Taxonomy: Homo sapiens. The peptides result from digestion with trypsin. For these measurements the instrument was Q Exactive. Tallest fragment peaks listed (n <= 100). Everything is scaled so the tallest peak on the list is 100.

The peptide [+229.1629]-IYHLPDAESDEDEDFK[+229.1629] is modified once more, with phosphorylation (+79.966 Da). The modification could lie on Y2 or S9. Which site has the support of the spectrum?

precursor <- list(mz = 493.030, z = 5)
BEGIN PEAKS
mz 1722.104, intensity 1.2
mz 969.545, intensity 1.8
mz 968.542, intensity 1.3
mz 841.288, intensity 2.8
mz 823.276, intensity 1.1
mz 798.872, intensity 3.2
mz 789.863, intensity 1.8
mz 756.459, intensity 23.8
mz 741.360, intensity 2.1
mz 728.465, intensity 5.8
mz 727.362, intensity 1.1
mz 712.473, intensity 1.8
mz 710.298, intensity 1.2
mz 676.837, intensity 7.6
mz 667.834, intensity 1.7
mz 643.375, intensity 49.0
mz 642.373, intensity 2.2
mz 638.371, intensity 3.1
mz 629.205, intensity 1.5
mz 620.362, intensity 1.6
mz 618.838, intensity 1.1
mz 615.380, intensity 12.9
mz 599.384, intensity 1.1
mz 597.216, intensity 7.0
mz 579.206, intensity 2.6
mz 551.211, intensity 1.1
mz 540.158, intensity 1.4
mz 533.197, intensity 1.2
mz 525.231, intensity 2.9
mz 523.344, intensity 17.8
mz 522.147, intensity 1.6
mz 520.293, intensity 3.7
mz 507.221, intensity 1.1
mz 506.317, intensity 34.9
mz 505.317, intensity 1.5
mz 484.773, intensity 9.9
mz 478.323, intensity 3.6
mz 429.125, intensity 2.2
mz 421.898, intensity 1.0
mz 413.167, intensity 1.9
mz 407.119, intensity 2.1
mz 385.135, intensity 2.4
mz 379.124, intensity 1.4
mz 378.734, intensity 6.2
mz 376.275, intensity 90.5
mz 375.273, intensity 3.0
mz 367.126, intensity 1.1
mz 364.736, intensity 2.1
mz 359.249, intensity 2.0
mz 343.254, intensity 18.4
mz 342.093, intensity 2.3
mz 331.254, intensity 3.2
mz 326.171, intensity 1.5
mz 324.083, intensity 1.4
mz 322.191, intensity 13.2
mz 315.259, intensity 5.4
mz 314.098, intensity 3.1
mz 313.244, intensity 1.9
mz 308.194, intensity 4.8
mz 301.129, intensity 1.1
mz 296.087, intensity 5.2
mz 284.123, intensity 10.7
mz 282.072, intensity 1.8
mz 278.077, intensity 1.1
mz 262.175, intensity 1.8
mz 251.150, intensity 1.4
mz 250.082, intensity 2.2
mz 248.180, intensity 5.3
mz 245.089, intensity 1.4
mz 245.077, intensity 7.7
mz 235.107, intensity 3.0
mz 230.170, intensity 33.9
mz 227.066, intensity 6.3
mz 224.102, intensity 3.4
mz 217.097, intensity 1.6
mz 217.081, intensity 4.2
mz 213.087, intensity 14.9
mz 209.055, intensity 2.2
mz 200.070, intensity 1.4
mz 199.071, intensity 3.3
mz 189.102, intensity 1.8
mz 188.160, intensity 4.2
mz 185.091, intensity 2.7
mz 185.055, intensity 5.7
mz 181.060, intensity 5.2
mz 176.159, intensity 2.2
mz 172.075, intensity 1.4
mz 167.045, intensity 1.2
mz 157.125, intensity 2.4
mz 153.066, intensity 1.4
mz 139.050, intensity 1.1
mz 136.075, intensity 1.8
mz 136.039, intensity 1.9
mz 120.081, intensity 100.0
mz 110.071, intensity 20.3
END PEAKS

S9 bears the modification, and the peptide is [+229.1629]-IYHLPDAES[+79.9663]DEDEDFK[+229.1629]. It is S9, and not Y2, that fits b3^2 at 322.191, b3 at 643.375 and b4 at 756.459.

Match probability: 99%
Assigned peaks: 120.081 -> imm. F, 376.275 -> y1, 643.375 -> b3, 506.317 -> b2, 230.170 -> intact tag, 756.459 -> b4, 110.071 -> imm. H, 343.254 -> b1, 523.344 -> y2, 213.087 -> int(PD), 322.191 -> b3^2, 615.380 -> a3, 284.123 -> int(PDA), 484.773 -> b6^2, 245.077 -> int(DE), 676.837 -> b10-98^2, 227.066 -> int(DE-18), 378.734 -> b4^2, 728.465 -> a4, 315.259 -> a1, 217.081 -> int(DE-28), 520.293 -> b7^2, 478.323 -> a2, 798.872 -> b12-98^2, 638.371 -> y3, 185.091 -> int(PD-28), 741.360 -> b11-98^2, 359.249 -> y1-17, 413.167 -> int(PDAE), 136.075 -> imm. Y, 262.175 -> y2^2, 620.362 -> y3-18, 326.171 -> int(LPD), 251.150 -> int(HL), 968.542 -> b6, 301.129 -> int(YH)